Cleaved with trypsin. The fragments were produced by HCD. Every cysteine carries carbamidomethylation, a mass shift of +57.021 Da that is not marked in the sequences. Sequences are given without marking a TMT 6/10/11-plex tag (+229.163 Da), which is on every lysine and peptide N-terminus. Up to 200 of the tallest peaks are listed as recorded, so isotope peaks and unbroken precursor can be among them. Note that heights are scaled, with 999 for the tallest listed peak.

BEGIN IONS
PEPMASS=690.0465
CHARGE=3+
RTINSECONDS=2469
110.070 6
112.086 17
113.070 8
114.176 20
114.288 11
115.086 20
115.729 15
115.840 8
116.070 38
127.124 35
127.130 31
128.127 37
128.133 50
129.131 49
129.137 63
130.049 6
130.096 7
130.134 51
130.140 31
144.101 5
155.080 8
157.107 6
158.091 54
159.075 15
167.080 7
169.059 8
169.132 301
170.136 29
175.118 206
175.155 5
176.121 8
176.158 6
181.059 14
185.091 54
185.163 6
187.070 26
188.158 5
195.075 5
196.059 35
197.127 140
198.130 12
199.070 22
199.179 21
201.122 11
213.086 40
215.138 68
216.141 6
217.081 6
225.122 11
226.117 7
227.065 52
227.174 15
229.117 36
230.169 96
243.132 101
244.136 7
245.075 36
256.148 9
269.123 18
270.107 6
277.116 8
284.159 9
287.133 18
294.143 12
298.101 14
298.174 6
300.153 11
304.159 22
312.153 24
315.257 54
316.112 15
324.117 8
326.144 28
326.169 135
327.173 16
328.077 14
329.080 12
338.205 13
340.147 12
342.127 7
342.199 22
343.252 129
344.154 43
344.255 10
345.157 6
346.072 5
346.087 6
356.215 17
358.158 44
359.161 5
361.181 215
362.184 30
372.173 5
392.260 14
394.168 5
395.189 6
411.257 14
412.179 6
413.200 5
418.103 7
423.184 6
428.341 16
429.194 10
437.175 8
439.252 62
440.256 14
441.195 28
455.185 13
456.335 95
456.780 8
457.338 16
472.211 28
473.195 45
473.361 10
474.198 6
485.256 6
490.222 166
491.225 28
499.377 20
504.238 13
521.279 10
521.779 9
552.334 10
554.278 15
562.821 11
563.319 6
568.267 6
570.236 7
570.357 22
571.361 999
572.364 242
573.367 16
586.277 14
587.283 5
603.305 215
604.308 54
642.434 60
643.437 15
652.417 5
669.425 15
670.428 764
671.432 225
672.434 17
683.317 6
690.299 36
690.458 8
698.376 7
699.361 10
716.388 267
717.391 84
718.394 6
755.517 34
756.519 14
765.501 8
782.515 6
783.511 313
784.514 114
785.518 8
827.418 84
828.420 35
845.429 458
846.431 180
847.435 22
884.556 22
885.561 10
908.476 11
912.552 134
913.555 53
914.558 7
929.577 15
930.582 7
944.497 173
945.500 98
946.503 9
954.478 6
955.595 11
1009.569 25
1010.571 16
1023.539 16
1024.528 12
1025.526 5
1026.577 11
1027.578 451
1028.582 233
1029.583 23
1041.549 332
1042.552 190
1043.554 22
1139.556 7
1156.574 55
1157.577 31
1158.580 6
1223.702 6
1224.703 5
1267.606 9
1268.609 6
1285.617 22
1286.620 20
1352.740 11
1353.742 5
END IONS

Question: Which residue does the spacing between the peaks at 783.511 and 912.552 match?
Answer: The gap equals 129.041 and corresponds to glutamate (E), which has a residue mass of 129.043.

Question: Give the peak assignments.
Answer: 112.086 = imm(R-NH3), 127.124 = tag reporter, 127.130 = tag reporter, 128.127 = tag reporter, 128.133 = tag reporter, 129.131 = tag reporter, 129.137 = tag reporter, 130.134 = tag reporter, 130.140 = tag reporter, 157.107 = y1-H2O, 158.091 = y1-NH3, 159.075 = int. EG-CO, 169.059 = int. EG-H2O, 169.132 = int. PV-CO, 170.136 = int. PV-CO M+1, 175.118 = y1, 176.121 = y1 M+1, 185.091 = int. DP-CO, 187.070 = int. EG, 197.127 = int. PV, 198.130 = int. PV M+1, 199.179 = int. LI-CO, 201.122 = int. LD-CO, 213.086 = int. DP, 215.138 = int. LE-CO, 216.141 = int. LE-CO M+1, 217.081 = int. ED-CO, 225.122 = int. LE-H2O, 227.065 = int. ED-H2O, 227.174 = int. LI, 229.117 = int. LD, 230.169 = whole tag, 243.132 = int. LE, 244.136 = int. LE M+1, 245.075 = int. ED, 287.133 = y2-NH3, 298.101 = int. EGE-H2O, 300.153 = int. IEG, 304.159 = y2, 312.153 = int. DPV, 315.257 = a1, 316.112 = int. EGE, 324.117 = int. EDP-H2O, 326.169 = int. PVE, 327.173 = int. PVE M+1, 338.205 = int. ELI-H2O, 340.147 = int. LED-H2O, 342.127 = int. EDP, 342.199 = int. VLE, 343.252 = b1, 344.154 = y3-NH3, 344.255 = b1 M+1, 345.157 = y3-NH3 M+1, 356.215 = int. ELI, 358.158 = int. LED, 359.161 = int. LED M+1, 361.181 = y3, 362.184 = y3 M+1, 428.341 = a2, 429.194 = int. IEGE, 439.252 = int. PVEL, 440.256 = int. PVEL M+1, 441.195 = int. EDPV, 456.335 = b2, 457.338 = b2 M+1, 472.211 = y4-H2O, 473.195 = y4-NH3, 474.198 = y4-NH3 M+1, 485.256 = int. ELIE, 490.222 = y4, 491.225 = y4 M+1, 521.279 = y9^2+, 521.779 = y9^2+ M+1, 552.334 = int. PVELI, 571.361 = b3, 572.364 = b3 M+1, 573.367 = b3 M+2, 586.277 = y5-NH3, 587.283 = y5-NH3 M+1, 603.305 = y5, 604.308 = y5 M+1, 642.434 = a4, 643.437 = a4 M+1, 652.417 = b4-H2O, 670.428 = b4, 671.432 = b4 M+1, 672.434 = b4 M+2, 698.376 = y6-H2O, 699.361 = y6-NH3, 716.388 = y6, 717.391 = y6 M+1, 718.394 = y6 M+2, 755.517 = a5, 756.519 = a5 M+1, 765.501 = b5-H2O, 783.511 = b5, 784.514 = b5 M+1, 785.518 = b5 M+2, 827.418 = y7-H2O, 828.420 = y7-H2O M+1, 845.429 = y7, 846.431 = y7 M+1, 847.435 = y7 M+2, 884.556 = a6, 885.561 = a6 M+1, 912.552 = b6, 913.555 = b6 M+1, 914.558 = b6 M+2, 944.497 = y8, 945.500 = y8 M+1, 946.503 = y8 M+2, 1009.569 = b7-H2O, 1010.571 = b7-H2O M+1, 1023.539 = y9-H2O, 1024.528 = y9-NH3, 1025.526 = y9-NH3 M+1, 1027.578 = b7, 1028.582 = b7 M+1, 1029.583 = b7 M+2, 1041.549 = y9, 1042.552 = y9 M+1, 1043.554 = y9 M+2, 1139.556 = y10-NH3, 1156.574 = y10, 1157.577 = y10 M+1, 1158.580 = y10 M+2, 1223.702 = b9, 1224.703 = b9 M+1, 1267.606 = y11-H2O, 1268.609 = y11-H2O M+1, 1285.617 = y11, 1286.620 = y11 M+1, 1352.740 = b10, 1353.742 = b10 M+1

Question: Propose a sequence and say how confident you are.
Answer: LLDVLEDPVELIEGER - 99%